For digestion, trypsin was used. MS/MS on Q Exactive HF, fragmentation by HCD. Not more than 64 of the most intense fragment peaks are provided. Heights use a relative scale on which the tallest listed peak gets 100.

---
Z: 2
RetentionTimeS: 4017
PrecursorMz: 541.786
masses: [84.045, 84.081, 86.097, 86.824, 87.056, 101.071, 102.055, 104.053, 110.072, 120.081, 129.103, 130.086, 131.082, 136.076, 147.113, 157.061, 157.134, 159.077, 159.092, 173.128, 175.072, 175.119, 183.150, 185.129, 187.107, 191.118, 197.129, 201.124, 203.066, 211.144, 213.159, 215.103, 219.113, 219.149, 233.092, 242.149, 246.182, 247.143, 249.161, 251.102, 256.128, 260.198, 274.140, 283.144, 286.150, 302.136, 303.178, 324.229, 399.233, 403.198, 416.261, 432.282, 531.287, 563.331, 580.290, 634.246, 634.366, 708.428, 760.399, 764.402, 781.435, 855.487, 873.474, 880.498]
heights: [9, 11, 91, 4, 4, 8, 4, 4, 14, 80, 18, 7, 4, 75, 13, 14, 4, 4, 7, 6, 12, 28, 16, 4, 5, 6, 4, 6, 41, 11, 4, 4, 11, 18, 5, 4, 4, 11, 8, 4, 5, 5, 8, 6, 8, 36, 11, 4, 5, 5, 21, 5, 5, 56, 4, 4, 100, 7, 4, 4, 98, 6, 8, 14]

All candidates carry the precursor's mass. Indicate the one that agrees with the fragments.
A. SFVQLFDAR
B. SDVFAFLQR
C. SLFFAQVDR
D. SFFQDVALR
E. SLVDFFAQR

B, which is SDVFAFLQR. How many b and y ions does each candidate match? 1 for A, 9 for B, 2 for C, 1 for D and 3 for E.

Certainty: very high, 99%
Marked peaks:
immonium Q-NH3 84.045
immonium L/I 86.097
immonium Q 101.071
immonium F 120.081
a2+ 175.072
y1+ 175.119
int DV-CO 187.107
int FA-CO 191.118
b2+ 203.066
int DV 215.103
int FA 219.113
int VF-CO 219.149
int LQ 242.149
int VF 247.143
a3+ 274.140
y2-NH3+ 286.150
b3+ 302.136
y2+ 303.178
y3-NH3+ 399.233
y3+ 416.261
y4+ 563.331
y5+ 634.366
y6-NH3+ 764.402
y6+ 781.435
y7+ 880.498